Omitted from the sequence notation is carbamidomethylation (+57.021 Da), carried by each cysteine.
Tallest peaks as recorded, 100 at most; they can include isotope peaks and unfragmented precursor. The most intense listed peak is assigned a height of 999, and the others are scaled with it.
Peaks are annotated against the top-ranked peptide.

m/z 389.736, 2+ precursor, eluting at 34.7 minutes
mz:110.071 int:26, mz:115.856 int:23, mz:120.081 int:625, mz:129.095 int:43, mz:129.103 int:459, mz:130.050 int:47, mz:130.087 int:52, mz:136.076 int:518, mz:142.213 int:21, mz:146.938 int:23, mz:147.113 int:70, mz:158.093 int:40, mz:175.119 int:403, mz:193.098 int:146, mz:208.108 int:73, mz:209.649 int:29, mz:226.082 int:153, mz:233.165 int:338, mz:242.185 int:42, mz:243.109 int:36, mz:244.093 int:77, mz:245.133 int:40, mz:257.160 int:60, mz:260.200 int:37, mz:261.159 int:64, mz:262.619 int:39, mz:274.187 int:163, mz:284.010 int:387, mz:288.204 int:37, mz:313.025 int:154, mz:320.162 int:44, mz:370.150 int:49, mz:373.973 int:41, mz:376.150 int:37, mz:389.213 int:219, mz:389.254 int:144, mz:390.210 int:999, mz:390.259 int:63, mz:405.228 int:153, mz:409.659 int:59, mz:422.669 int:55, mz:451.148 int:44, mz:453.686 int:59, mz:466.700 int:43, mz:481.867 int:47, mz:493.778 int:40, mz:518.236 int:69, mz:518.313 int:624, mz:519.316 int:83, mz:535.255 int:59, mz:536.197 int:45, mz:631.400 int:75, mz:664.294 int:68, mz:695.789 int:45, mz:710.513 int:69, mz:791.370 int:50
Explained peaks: 175.119 y1 +R, 274.187 y2 +V, 405.228 y3 +M, 518.313 y4 +L, 631.400 y5 +L, 261.159 b2 +FL, 158.093 y1-NH3, 257.160 y2-NH3, 233.165 a2, 245.133 int(LM), 120.081 immonium F, 519.316 y4+i
Putative peptide: FLLMVR
P(correct): 0.99
Theoretical neutral mass: 777.4571 Da; Matched intensity: 36%; Order not fixed by the main ion series: none

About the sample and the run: organism=Homo sapiens. Digestion was done with trypsin. Which fragmentation method? HCD.